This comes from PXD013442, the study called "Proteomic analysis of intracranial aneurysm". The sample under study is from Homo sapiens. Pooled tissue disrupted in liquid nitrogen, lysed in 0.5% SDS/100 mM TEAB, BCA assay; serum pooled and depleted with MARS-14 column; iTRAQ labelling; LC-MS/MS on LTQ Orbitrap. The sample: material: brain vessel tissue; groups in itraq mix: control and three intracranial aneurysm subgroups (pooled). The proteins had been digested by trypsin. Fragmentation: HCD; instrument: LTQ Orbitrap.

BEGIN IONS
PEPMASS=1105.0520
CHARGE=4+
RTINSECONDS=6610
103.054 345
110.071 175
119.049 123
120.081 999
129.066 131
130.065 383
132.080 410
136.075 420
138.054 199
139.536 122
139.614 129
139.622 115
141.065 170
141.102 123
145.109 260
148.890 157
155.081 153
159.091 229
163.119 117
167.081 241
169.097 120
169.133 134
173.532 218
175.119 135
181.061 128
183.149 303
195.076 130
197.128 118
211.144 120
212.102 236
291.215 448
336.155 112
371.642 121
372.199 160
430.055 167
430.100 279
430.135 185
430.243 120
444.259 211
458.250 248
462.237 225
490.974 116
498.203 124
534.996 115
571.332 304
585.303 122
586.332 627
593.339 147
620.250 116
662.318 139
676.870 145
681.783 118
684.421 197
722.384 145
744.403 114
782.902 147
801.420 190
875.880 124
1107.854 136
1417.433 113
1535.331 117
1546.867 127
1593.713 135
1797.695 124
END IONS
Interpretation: (itraq4)-QGQIIYNWQGAQSTQDEVAASAILTAQLDEELGGTPVQSR
Confidence in the match: low, 60%
Close rivals: none of these (low, 40%)
Precursor neutral mass: 4416.179 Da
Matched peaks: 136.075 [imm. Y] | 145.109 [cleaved tag] | 159.091 [imm. W] | 175.119 [y1] | 372.199 [y3-H2O] | 458.250 [b3] | 571.332 [b4] | 586.332 [y5] | 684.421 [b5] | 744.403 [y7] | 801.420 [y8]